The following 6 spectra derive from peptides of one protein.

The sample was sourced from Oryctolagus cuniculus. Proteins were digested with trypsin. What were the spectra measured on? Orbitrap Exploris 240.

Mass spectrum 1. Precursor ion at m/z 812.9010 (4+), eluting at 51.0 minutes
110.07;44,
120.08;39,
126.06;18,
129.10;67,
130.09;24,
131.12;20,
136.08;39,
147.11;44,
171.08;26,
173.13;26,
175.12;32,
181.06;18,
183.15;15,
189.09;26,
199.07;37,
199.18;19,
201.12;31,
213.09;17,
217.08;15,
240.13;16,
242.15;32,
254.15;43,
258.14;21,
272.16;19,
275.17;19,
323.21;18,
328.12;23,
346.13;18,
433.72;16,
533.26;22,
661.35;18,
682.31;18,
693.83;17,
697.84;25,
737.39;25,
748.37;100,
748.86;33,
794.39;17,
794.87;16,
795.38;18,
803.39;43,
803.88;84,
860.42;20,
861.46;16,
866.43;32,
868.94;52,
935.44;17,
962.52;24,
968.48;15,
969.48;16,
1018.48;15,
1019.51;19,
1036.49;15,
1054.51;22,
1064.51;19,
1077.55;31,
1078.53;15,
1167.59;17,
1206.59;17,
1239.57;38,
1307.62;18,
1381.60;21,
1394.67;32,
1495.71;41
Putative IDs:
  ESEPPKLGDEETSIIQTSTEDTLSKEEQK [0.90]
Fragment assignments: 147.11 -> y(1); 275.17 -> y(2); 533.26 -> y(4); 661.35 -> y(5); 748.37 -> y(6); 861.46 -> y(7); 962.52 -> y(8); 1077.55 -> y(9); 1206.59 -> y(10); 1307.62 -> y(11); 1394.67 -> y(12); 697.84 -> y(12)^2+; 1495.71 -> y(13); 868.94 -> y(15)^2+; 1019.51 -> y(18)^2+; 968.48 -> y(26)^3+; 217.08 -> b(2); 346.13 -> b(3); 129.10 -> y(1)-18; 130.09 -> y(1)-17; 258.14 -> y(2)-17; 803.39 -> y(14)-18^2+; 803.88 -> y(14)-17^2+; 860.42 -> y(15)-17^2+; 199.07 -> b(2)-18; 328.12 -> b(3)-18; 935.44 -> b(9)-18; 1064.51 -> b(10)-18; 1381.60 -> b(13)-18; 189.09 -> a(2); 173.13 -> internal SI-28; 201.12 -> internal SI; 242.15 -> internal IQ; 323.21 -> internal PPK

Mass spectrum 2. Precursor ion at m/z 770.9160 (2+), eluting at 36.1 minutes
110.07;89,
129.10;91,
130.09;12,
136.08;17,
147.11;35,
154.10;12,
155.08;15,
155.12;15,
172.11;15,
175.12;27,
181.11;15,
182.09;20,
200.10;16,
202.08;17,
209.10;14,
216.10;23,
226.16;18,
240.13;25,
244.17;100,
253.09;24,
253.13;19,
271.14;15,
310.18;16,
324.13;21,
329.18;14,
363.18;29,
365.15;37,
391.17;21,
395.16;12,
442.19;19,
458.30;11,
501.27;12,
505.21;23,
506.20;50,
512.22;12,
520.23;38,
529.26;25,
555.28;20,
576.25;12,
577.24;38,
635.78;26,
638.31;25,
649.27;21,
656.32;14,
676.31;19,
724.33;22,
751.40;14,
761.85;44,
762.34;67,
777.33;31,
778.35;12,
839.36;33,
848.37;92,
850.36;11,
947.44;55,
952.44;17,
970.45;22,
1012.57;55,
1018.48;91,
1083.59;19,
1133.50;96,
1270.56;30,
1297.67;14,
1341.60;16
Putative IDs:
  KEAEAPGSEAITLPK [0.99]
Fragment assignments: 147.11 -> y(1); 244.17 -> y(2); 458.30 -> y(4); 1012.57 -> y(10); 1083.59 -> y(11); 329.18 -> b(3); 529.26 -> b(5); 970.45 -> b(10); 1297.67 -> b(13); 129.10 -> y(1)-18; 130.09 -> y(1)-17; 226.16 -> y(2)-18; 240.13 -> b(2)-18; 952.44 -> b(10)-18; 501.27 -> a(5)

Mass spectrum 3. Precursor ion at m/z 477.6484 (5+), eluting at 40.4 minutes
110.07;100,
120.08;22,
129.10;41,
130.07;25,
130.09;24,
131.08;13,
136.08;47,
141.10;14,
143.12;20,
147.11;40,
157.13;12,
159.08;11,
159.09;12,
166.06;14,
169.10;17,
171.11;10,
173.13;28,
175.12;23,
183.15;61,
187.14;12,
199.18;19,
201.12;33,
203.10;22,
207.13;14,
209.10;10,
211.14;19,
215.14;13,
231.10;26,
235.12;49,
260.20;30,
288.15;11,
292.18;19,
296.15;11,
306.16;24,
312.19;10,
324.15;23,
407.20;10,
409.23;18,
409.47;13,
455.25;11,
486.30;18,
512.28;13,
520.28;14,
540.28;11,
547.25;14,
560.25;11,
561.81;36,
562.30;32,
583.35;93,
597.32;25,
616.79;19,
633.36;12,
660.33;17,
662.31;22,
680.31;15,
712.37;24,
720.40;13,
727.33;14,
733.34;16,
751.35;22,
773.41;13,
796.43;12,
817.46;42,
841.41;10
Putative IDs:
  APHWTSAPLTEAPAHPHPPELK [0.99]
Fragment assignments: 147.11 -> y(1); 260.20 -> y(2); 486.30 -> y(4); 583.35 -> y(5); 292.18 -> y(5)^2+; 720.40 -> y(6); 817.46 -> y(7); 409.23 -> y(7)^2+; 561.81 -> y(10)^2+; 597.32 -> y(11)^2+; 712.37 -> y(13)^2+; 169.10 -> b(2); 306.16 -> b(3); 680.31 -> b(6); 751.35 -> b(7); 129.10 -> y(1)-18; 130.09 -> y(1)-17; 288.15 -> b(3)-18; 662.31 -> b(6)-18; 733.34 -> b(7)-18; 141.10 -> a(2); 131.08 -> internal SA-28; 159.08 -> internal SA; 183.15 -> internal PL-28; 187.14 -> internal LT-28; 203.10 -> internal TE-28; 207.13 -> internal PH-28; 209.10 -> internal AH; 211.14 -> internal PL; 215.14 -> internal LT; 231.10 -> internal TE; 235.12 -> internal PH; 312.19 -> internal PLT; 110.07 -> imm(H); 159.09 -> imm(W)

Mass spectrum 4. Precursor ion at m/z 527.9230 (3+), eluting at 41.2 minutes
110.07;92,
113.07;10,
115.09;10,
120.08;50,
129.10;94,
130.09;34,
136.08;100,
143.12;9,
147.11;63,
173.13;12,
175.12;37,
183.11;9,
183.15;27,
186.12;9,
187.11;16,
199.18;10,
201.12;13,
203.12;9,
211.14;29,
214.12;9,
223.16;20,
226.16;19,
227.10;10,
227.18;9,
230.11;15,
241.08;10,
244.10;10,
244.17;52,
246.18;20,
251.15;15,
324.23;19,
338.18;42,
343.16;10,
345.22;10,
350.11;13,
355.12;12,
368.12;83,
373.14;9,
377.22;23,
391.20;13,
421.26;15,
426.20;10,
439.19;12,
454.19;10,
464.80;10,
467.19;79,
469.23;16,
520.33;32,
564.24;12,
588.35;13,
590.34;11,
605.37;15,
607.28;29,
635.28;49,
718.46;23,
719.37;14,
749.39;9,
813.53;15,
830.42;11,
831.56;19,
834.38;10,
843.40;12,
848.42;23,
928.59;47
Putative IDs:
  DDHVPAVEENVMVK [0.99]
Fragment assignments: 147.11 -> y(1); 246.18 -> y(2); 377.22 -> y(3); 848.42 -> y(7); 368.12 -> b(3); 467.19 -> b(4); 564.24 -> b(5); 635.28 -> b(6); 129.10 -> y(1)-18; 130.09 -> y(1)-17; 350.11 -> b(3)-18; 439.19 -> a(4); 607.28 -> a(6); 343.16 -> internal ENV; 355.12 -> internal EEN-18; 373.14 -> internal EEN; 110.07 -> imm(H)
Probable co-eluting peptide: KPLIIFTPK [z=2] - 226.16 -> b(2); 244.17 -> y(2); 345.22 -> y(3); 605.37 -> y(5); 718.46 -> y(6); 928.59 -> y(8)

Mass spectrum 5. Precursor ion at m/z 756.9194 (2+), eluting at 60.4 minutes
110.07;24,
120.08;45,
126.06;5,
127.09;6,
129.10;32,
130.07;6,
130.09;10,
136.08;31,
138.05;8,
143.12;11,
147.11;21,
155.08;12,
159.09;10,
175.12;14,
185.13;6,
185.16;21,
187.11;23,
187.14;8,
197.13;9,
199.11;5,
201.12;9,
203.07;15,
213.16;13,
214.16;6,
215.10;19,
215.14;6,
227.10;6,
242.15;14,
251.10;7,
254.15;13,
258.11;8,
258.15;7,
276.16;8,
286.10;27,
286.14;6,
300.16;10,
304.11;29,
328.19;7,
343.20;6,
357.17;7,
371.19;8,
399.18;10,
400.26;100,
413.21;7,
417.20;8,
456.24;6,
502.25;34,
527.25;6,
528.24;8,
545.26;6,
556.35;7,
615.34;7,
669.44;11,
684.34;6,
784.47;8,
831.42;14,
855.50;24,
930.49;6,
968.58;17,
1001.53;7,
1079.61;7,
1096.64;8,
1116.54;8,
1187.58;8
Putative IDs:
  SDTLQIADLGVPGVK [0.99]
Fragment assignments: 147.11 -> y(1); 400.26 -> y(4); 556.35 -> y(6); 669.44 -> y(7); 784.47 -> y(8); 855.50 -> y(9); 968.58 -> y(10); 1096.64 -> y(11); 203.07 -> b(2); 304.11 -> b(3); 417.20 -> b(4); 545.26 -> b(5); 129.10 -> y(1)-18; 130.09 -> y(1)-17; 1079.61 -> y(11)-17; 286.10 -> b(3)-18; 399.18 -> b(4)-18; 527.25 -> b(5)-18; 528.24 -> b(5)-17; 254.15 -> internal GVP; 286.14 -> internal DLG; 300.16 -> internal IAD; 343.20 -> internal TLQ
Probable co-eluting peptide: DVLADAVSELPEEK [z=2] - 215.10 -> b(2); 328.19 -> b(3); 502.25 -> y(4); 615.34 -> y(5); 831.42 -> y(7); 1116.54 -> y(10); 1187.58 -> y(11)

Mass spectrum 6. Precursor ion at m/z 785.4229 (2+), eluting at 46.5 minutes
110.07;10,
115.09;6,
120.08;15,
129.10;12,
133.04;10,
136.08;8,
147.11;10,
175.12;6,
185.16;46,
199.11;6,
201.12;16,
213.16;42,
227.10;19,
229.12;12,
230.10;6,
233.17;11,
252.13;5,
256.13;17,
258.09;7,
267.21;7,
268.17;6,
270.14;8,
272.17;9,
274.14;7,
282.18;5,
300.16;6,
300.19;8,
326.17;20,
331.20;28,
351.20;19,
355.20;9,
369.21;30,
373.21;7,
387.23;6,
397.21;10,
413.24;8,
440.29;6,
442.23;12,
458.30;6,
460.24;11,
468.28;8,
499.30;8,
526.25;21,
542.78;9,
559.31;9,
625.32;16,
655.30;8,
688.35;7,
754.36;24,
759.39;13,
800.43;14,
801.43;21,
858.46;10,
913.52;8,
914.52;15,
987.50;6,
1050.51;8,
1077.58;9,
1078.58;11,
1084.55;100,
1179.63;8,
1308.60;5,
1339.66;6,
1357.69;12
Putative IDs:
  VLSSVPEVAEVEPSK [0.99]
Fragment assignments: 147.11 -> y(1); 331.20 -> y(3); 460.24 -> y(4); 559.31 -> y(5); 688.35 -> y(6); 759.39 -> y(7); 858.46 -> y(8); 987.50 -> y(9); 1084.55 -> y(10); 542.78 -> y(10)^2+; 1357.69 -> y(13); 213.16 -> b(2); 300.19 -> b(3); 387.23 -> b(4); 129.10 -> y(1)-18; 442.23 -> y(4)-18; 282.18 -> b(3)-18; 369.21 -> b(4)-18; 468.28 -> b(5)-18; 185.16 -> a(2); 199.11 -> internal PE-28; 201.12 -> internal LS; 227.10 -> internal PE; 229.12 -> internal EV; 256.13 -> internal SSV-18; 274.14 -> internal SSV; 300.16 -> internal EVA; 326.17 -> internal VPE; 397.21 -> internal PEVA; 625.32 -> internal PEVAEV

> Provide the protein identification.
Microtubule-associated protein (MAP2, A0A5F9CBQ4).